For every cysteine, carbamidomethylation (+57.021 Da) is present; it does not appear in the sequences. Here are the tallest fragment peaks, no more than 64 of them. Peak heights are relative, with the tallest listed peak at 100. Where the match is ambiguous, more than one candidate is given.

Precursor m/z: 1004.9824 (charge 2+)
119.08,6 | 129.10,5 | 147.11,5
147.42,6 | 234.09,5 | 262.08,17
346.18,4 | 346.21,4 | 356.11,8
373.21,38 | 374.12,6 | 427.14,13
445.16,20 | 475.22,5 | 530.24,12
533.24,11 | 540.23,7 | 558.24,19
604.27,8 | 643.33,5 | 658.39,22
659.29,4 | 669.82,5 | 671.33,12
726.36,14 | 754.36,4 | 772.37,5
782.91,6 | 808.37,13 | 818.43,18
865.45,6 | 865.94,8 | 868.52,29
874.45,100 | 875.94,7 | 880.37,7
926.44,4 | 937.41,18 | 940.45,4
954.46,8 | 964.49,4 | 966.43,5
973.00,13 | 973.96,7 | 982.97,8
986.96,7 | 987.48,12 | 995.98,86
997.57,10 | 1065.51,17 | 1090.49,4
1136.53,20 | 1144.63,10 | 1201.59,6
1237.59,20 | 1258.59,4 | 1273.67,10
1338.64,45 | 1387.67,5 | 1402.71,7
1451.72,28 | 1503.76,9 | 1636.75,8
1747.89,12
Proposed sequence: EEDALLTTAKEGFACPEK
Est. probability: 99%
Modifications: only the fixed ones
Calculated monoisotopic mass: 2007.9459 Da
Error: +2.2 ppm
Bonds covered: 15 of 17
Observed mass: 2007.950 Da
Explained peaks:
119.08,6 unknown | 129.10,5 y1-H2O | 147.11,5 y1
147.42,6 unknown | 234.09,5 unknown | 262.08,17 unknown
346.18,4 unknown | 346.21,4 unknown | 356.11,8 b3-H2O
373.21,38 y3 | 374.12,6 b3 | 427.14,13 b4-H2O
445.16,20 b4 | 475.22,5 unknown | 530.24,12 a5
533.24,11 y4 | 540.23,7 b5-H2O | 558.24,19 b5
604.27,8 y5 | 643.33,5 a6 | 658.39,22 unknown
659.29,4 unknown | 669.82,5 y12 2+ | 671.33,12 b6
726.36,14 y13 2+ | 754.36,4 b7-H2O | 772.37,5 b7
782.91,6 y14 2+ | 808.37,13 y7 | 818.43,18 y15 2+
865.45,6 unknown | 865.94,8 unknown | 868.52,29 unknown
874.45,100 unknown | 875.94,7 y16 2+ | 880.37,7 unknown
926.44,4 b9-H2O | 937.41,18 y8 | 940.45,4 y17 2+
954.46,8 unknown | 964.49,4 unknown | 966.43,5 unknown
973.00,13 unknown | 973.96,7 unknown | 982.97,8 unknown
986.96,7 unknown | 987.48,12 unknown | 995.98,86 parent-H2O 2+
997.57,10 unknown | 1065.51,17 y9 | 1090.49,4 unknown
1136.53,20 y10 | 1144.63,10 unknown | 1201.59,6 b11
1237.59,20 y11 | 1258.59,4 unknown | 1273.67,10 unknown
1338.64,45 y12 | 1387.67,5 b13-H2O | 1402.71,7 unknown
1451.72,28 y13 | 1503.76,9 unknown | 1636.75,8 b15
1747.89,12 unknown

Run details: Fragmentation method: HCD. Sample: chemically synthesised peptides.